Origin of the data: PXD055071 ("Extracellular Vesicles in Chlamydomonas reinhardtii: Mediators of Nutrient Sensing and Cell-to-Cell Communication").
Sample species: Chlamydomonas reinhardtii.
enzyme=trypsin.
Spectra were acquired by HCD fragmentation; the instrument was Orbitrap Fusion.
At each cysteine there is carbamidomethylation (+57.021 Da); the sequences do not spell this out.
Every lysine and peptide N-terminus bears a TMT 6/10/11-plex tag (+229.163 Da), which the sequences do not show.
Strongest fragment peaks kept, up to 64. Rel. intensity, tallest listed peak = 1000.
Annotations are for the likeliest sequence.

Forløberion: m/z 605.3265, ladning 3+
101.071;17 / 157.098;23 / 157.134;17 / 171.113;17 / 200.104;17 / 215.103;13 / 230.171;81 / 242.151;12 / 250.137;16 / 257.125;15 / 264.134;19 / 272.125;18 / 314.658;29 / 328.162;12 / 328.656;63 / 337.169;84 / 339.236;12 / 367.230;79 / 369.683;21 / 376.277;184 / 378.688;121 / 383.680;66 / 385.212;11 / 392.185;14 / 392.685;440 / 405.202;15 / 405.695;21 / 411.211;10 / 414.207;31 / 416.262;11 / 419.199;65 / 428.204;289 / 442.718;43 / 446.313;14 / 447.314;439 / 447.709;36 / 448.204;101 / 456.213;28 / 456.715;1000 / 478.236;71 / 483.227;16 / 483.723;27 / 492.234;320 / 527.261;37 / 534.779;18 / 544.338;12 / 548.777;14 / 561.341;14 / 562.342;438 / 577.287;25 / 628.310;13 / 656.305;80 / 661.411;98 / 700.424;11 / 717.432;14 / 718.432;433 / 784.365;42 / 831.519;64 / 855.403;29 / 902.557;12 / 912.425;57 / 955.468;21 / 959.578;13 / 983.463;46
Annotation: immonium Q = 101.07 | internal GV = 157.10 | internal IG = 171.11 | internal QA = 200.10 | internal VD = 215.10 | tag ion = 230.17 | internal GAI = 242.15 | internal QAG = 257.13 | b2²⁺ = 264.13 | internal GVD = 272.13 | internal QAGA = 328.16 | b3²⁺ = 328.66 | a1 = 339.24 | b1 = 367.23 | y1 = 376.28 | b4-H2O²⁺ = 383.68 | internal IGVD = 385.21 | b4²⁺ = 392.69 | y6²⁺ = 416.26 | b5-H2O²⁺ = 419.20 | b5²⁺ = 428.20 | y2 = 447.31 | b6-H2O²⁺ = 447.71 | b6-NH3²⁺ = 448.20 | b6²⁺ = 456.72 | b7-H2O²⁺ = 483.23 | b7-NH3²⁺ = 483.72 | b7²⁺ = 492.23 | b2 = 527.26 | b8²⁺ = 548.78 | y3 = 562.34 | b9²⁺ = 577.29 | a3 = 628.31 | b3 = 656.31 | y4 = 661.41 | y5-H2O = 700.42 | y5 = 718.43 | b4 = 784.37 | y6 = 831.52 | b5 = 855.40 | y7 = 902.56 | b6 = 912.43 | a7 = 955.47 | y8 = 959.58 | b7 = 983.46
Peptide call: HCEQAGAIGVDAK
Assignment confidence: 0.99
Also possible: -
Mods: only the fixed ones
Elemental formula: C71[13C]8H130N20[15N]2O24S
Monoisotopic mass: 1812.9558 Da
Error: +1.0 ppm
Intensity explained: 89%
Stretches of unproven order: none